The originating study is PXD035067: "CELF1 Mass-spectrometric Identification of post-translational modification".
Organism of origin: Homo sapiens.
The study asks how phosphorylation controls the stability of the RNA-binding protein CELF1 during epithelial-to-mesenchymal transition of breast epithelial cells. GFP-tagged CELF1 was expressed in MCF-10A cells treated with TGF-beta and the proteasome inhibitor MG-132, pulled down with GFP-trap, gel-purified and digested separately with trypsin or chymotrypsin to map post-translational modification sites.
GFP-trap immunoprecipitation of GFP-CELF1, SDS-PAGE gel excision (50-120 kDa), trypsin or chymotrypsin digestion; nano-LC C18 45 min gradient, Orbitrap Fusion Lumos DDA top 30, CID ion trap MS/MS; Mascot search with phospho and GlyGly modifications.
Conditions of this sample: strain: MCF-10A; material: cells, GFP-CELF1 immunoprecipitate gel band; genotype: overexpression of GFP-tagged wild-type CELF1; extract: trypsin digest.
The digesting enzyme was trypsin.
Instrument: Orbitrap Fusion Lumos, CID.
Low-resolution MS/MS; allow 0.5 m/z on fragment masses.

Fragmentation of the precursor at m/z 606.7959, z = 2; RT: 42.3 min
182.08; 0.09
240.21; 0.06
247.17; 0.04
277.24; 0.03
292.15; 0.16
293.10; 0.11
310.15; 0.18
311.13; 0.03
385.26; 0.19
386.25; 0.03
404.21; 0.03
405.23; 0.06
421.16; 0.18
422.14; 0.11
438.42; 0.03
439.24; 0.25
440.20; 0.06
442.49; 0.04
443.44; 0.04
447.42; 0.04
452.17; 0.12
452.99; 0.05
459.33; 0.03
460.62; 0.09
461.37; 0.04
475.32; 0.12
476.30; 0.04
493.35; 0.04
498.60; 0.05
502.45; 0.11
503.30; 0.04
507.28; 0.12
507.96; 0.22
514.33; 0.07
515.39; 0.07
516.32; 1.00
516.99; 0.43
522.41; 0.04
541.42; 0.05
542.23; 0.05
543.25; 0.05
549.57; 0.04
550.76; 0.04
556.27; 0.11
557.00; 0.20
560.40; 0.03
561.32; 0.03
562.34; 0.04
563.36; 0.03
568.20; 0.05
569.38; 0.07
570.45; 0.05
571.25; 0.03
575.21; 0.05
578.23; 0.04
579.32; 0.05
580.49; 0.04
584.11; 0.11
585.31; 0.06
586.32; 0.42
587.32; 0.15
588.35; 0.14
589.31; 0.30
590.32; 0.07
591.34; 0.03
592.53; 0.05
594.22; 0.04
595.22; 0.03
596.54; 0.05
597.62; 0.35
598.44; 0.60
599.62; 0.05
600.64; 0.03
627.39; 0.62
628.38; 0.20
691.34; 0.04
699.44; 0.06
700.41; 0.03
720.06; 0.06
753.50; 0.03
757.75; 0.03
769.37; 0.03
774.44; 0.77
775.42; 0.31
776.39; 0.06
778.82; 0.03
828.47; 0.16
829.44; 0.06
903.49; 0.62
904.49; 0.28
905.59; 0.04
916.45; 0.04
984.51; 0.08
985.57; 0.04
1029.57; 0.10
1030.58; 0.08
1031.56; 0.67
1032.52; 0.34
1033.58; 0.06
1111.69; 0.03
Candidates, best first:
- DLRELFEQY (high, 99%)
Calculated mass: 1211.5823 Da
Precursor error: -4.1 ppm
Share of listed intensity explained: 58%
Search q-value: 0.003
Protein's organism: Homo sapiens
Peptide ends: one end was not made by the enzyme
Order not shown by the fragments: D1-L2
Peak identities: 182.08 y1, 310.15 y2, 439.24 y3, 586.32 y4, 699.44 y5, 828.47 y6, 984.51 y7, 385.26 b3, 514.33 b4, 627.39 b5, 774.44 b6, 903.49 b7, 1031.56 b8, 516.32 b8²⁺, 292.15 y2-H2O, 421.16 y3-H2O, 568.20 y4-H2O, 597.62 p-H2O²⁺, 386.25 b3 13C, 440.20 y3 13C, 587.32 y4 13C, 628.38 b5 13C, 700.41 y5 13C, 775.42 b6 13C, 829.44 y6 13C, 904.49 b7 13C, 985.57 y7 13C, 1032.52 b8 13C